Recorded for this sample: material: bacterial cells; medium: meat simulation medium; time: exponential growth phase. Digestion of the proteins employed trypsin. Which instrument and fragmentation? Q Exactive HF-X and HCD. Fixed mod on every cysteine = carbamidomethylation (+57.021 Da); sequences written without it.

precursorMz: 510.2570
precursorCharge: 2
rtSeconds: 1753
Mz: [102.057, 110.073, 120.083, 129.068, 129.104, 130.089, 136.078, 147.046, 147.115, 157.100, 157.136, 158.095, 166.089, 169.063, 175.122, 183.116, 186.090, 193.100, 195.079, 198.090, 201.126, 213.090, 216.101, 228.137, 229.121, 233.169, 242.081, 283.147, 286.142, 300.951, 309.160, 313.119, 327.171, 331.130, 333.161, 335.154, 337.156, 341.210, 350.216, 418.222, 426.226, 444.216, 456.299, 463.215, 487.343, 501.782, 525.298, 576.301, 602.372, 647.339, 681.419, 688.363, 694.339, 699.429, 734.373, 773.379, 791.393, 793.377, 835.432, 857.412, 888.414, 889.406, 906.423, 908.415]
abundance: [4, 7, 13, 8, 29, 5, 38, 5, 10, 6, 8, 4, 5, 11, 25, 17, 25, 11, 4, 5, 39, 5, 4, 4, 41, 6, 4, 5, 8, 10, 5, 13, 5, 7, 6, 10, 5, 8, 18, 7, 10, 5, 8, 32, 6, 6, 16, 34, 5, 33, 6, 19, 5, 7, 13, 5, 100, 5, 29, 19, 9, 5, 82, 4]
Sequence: IN[Deamidated]GSAIQCR
Confidence: 99%
Alternative assignments: none in contention
Chemical formula: C40H70N14O15S
Precursor mass error: +12.6 ppm
Matched intensity: 50%
Bond coverage: 8 of 8
Precursor neutral mass: 1018.499 Da
Order taken from the database: none
Peak identities: 158.095 is y1-NH3, 175.122 is y1, 198.090 is GSA-H2O internal, 201.126 is a2, 216.101 is GSA internal, 229.121 is b2, 286.142 is b3, 331.130 is N[Deamidated]GSA internal, 335.154 is y2, 444.216 is b5, 463.215 is y3, 576.301 is y4, 647.339 is y5, 734.373 is y6, 773.379 is y7-H2O, 791.393 is y7, 888.414 is y8-H2O, 906.423 is y8